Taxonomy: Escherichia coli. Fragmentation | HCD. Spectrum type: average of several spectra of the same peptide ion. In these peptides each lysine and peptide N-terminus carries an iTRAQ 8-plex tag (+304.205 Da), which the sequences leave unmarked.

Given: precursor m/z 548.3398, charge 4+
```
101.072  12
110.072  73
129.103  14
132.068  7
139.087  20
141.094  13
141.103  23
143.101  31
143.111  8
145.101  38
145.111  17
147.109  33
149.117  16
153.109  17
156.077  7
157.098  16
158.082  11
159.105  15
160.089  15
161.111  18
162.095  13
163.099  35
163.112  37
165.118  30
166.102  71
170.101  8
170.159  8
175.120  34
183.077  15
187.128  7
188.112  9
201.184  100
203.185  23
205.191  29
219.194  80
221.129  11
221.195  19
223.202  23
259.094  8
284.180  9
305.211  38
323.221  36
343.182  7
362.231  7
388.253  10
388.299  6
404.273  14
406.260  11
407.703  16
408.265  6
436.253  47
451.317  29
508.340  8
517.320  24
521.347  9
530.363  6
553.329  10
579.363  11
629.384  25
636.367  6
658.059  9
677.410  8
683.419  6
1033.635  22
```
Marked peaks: 175.120 is y1 +R; 404.273 is y4^2 +TVK; 1033.635 is y6 +PE; 517.320 is y6^2; 406.260 is b1 +T; 553.329 is b2 +F; 579.363 is b5^2 +TAK; 636.367 is b3-18; 305.211 is intact tag
Suggested sequence: TFTAKPETVKR [very likely]
Calculated monoisotopic mass: 2189.3300 Da; Intensity explained: 13%; From protein: Large ribosomal subunit protein uL13 (rplM, P0AA10); Residues whose order the peaks leave open: T3-K5, P6-E7, T8-K10